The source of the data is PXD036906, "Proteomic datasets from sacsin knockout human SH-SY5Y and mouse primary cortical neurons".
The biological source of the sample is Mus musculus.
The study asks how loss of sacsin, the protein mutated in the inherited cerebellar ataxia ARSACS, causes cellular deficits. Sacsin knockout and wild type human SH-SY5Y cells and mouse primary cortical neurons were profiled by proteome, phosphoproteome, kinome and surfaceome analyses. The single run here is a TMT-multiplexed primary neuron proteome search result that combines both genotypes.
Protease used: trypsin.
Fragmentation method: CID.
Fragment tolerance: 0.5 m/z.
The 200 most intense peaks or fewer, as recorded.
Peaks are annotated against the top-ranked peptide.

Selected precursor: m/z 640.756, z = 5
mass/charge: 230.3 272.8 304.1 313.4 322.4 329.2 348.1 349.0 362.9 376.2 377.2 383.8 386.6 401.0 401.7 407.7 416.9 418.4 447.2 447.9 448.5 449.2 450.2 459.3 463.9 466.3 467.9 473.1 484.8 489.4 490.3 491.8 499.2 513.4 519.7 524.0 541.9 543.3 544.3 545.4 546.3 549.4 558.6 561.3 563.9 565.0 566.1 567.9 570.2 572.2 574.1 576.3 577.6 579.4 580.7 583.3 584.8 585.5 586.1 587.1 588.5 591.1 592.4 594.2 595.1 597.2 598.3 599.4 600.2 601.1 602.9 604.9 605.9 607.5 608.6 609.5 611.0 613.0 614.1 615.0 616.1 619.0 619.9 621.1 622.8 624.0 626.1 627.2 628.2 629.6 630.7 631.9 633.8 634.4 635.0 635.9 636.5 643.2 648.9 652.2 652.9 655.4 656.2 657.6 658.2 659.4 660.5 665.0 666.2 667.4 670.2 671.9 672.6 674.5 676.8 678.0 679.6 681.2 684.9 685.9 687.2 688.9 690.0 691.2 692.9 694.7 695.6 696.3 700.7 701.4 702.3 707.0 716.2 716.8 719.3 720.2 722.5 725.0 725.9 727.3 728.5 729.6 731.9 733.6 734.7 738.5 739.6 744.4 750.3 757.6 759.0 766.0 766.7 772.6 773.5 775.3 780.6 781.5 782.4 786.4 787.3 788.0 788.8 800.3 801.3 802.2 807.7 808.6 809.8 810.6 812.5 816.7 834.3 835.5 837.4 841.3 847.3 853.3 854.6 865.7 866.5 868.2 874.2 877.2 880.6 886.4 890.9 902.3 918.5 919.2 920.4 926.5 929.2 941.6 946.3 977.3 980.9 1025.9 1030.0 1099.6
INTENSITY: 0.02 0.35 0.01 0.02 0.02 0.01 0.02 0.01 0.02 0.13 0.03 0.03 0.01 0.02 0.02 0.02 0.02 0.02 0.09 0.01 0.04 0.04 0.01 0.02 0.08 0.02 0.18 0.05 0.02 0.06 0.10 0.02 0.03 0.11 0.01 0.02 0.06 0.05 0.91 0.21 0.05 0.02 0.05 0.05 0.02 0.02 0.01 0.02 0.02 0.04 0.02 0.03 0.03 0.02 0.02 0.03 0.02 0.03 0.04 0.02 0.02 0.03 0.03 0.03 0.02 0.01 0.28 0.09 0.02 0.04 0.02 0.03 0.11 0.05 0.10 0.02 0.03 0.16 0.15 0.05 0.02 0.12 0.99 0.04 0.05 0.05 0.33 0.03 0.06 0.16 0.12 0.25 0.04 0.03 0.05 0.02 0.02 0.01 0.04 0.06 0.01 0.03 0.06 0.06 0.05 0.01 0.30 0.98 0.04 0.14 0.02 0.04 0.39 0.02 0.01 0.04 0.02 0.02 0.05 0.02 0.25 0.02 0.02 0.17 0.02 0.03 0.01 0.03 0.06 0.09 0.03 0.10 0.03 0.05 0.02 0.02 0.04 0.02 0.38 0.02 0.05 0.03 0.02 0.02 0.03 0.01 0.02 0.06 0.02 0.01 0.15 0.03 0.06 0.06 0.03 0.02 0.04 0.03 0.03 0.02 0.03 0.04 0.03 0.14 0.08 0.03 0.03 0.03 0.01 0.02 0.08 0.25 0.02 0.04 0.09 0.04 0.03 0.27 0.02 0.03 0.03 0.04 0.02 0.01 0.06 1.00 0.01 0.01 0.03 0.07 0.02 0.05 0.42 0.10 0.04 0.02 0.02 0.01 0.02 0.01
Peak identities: 376.2 [y1 +K(+229.16)]; 447.2 [y2 +A]; 544.3 [y3 +P]; 272.8 [y3++]; 672.6 [y10++]; 707.0 [y15+++]; 725.9 [y16+++ +G]; 759.0 [y17+++ +V]; 499.2 [b3 +(+229.16)-GVL]; 598.3 [b4 +V]; 926.5 [b7 +PAC(+57.02)]; 513.4 [b8++ +V]; 929.2 [b14++]; 667.4 [a5]; 377.2 [y1 iso1]; 545.4 [y3 iso1]; 599.4 [b4 iso1]
Best match: (+229.16)-GVLVPAC(+57.02)VGSSQDK(+229.16)PPFC(+57.02)AQVPAK(+229.16) [99%]
Formula: C134[13C]12H238N33[15N]3O39S2
Theoretical neutral mass: 3198.7502 Da
Intensity explained: 26%
Bonds covered: 9 of 23
Observed mass: 3198.744 Da
Stretches of unproven order: G1-L3, P5-C7, S10-K14, P15-V21